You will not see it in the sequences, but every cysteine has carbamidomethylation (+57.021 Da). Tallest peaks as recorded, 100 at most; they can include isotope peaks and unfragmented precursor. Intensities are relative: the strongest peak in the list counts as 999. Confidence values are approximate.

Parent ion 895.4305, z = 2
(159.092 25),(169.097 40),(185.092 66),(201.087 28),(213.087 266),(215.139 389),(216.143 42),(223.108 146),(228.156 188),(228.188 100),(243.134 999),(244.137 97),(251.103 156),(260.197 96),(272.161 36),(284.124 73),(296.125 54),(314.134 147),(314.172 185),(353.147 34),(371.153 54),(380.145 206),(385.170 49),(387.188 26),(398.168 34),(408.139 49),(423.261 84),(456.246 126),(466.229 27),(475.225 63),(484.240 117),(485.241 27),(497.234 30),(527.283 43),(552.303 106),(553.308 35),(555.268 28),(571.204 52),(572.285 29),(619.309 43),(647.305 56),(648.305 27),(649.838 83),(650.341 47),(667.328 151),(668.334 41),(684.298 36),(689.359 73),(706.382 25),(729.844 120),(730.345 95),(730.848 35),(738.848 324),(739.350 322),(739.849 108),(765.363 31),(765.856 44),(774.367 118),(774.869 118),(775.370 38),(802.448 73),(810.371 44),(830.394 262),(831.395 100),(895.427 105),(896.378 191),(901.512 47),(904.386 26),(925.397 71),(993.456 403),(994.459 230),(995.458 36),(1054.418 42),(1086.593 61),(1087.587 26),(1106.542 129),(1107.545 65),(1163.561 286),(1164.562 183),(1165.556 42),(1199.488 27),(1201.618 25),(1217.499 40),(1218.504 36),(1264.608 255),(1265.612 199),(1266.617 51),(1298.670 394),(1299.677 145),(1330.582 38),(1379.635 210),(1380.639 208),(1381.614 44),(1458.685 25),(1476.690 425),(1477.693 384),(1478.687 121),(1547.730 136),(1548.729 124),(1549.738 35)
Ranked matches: {"IEAPDTGLYYDEYLK": "99%"}
Modified residues: none | Molecular formula: C83H120N16O28 | Explained intensity: 76% | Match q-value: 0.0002 | Precursor neutral mass: 1788.846 Da | Residues whose order the peaks leave open: I1-E2, L14-K15
Fragment assignments:
169.097,AP internal
185.092,PD-CO internal
201.087,EA internal
213.087,PD internal
215.139,a(2)
216.143,a(2) isotope
243.134,b(2)
244.137,b(2) isotope
260.197,y(2)
272.161,TGL internal
284.124,APD internal
296.125,PDT-H2O internal
314.134,PDT internal
314.172,b(3)
371.153,PDTG internal
385.170,APDT internal
387.188,DTGL internal
408.139,YDE internal
423.261,y(3)
484.240,PDTGL internal
485.241,PDTGL internal isotope
497.234,y(7)++
552.303,y(4)
553.308,y(4) isotope
571.204,YYDE internal
647.305,PDTGLY internal
648.305,PDTGLY internal isotope
667.328,y(5)
668.334,y(5) isotope
729.844,y(12)-H2O++
730.345,y(12)-H2O++ isotope
730.848,y(12)-H2O++ 2nd isotope
738.848,y(12)++
739.350,y(12)++ isotope
739.849,y(12)++ 2nd isotope
765.363,y(13)-H2O++
765.856,y(13)-NH3++
774.367,y(13)++
774.869,y(13)++ isotope
775.370,y(13)++ 2nd isotope
830.394,y(6)
831.395,y(6) isotope
895.427,precursor++
993.456,y(7)
994.459,y(7) isotope
995.458,y(7) 2nd isotope
1106.542,y(8)
1107.545,y(8) isotope
1163.561,y(9)
1164.562,y(9) isotope
1165.556,y(9) 2nd isotope
1264.608,y(10)
1265.612,y(10) isotope
1266.617,y(10) 2nd isotope
1379.635,y(11)
1380.639,y(11) isotope
1458.685,y(12)-H2O
1476.690,y(12)
1477.693,y(12) isotope
1478.687,y(12) 2nd isotope
1547.730,y(13)
1548.729,y(13) isotope
1549.738,y(13) 2nd isotope

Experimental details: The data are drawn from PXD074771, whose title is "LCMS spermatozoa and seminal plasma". Derived from Equus caballus. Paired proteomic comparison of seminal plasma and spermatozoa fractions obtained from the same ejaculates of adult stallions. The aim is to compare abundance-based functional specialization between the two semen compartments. Conditions of this sample: material: spermatozoa (semen pellet). The proteins had been digested by trypsin. Measured on Q Exactive HF (HCD).